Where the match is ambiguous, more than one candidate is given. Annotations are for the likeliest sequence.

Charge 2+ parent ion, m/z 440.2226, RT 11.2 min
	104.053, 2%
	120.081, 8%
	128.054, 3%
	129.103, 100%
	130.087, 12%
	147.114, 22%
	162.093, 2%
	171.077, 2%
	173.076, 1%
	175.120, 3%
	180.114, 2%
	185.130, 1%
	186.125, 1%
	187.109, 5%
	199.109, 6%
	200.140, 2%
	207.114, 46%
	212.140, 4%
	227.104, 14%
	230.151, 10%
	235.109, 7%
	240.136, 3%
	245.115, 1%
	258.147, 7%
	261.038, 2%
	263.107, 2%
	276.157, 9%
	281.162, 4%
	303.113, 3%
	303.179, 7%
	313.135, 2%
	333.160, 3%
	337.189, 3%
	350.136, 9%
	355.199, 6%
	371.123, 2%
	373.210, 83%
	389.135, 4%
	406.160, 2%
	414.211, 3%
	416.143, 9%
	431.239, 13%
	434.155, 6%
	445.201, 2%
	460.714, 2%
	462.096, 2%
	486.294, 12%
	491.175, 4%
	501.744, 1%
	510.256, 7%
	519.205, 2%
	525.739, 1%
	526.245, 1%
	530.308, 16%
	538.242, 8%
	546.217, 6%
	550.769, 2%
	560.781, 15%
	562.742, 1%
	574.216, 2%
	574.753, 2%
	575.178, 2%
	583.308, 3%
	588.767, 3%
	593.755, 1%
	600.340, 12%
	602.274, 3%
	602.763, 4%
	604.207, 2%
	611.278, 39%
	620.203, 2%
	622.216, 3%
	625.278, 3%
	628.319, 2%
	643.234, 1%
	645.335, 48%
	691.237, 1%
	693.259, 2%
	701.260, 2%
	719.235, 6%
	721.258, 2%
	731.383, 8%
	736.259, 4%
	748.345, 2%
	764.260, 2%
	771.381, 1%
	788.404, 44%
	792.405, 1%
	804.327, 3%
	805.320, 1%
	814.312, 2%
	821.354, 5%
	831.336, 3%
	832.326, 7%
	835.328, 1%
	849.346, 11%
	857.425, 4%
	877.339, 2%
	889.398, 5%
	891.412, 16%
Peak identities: [(120.081, "Imm-F"), (175.120, "y1"), (207.114, "a2"), (235.109, "b2"), (303.179, "y3"), (350.136, "b3"), (414.211, "y4-NH3"), (431.239, "y4"), (530.308, "y5"), (645.335, "y6"), (792.405, "y7")]
Possible peptides:
- SFDVQGAR (very high, 99%)
Share of listed intensity explained: 20%; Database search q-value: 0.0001; Protein match: 5'-nucleotidase (DEACI_2595, A0A8S0XY23); Neutral mass: 878.431 Da

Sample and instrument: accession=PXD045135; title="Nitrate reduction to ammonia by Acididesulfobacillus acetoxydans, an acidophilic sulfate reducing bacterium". Material from Acididesulfobacillus acetoxydans was analysed. Conditions of this sample: strain: DSM 29876; material: cells; medium: anoxic basal medium with glycerol and yeast extract; time: mid-exponential phase; treatment: sulfate as electron acceptor (20 mM sulfate). The digest was prepared with trypsin. The peptide ions were fragmented by HCD; the mass spectrometer was Orbitrap Exploris 480.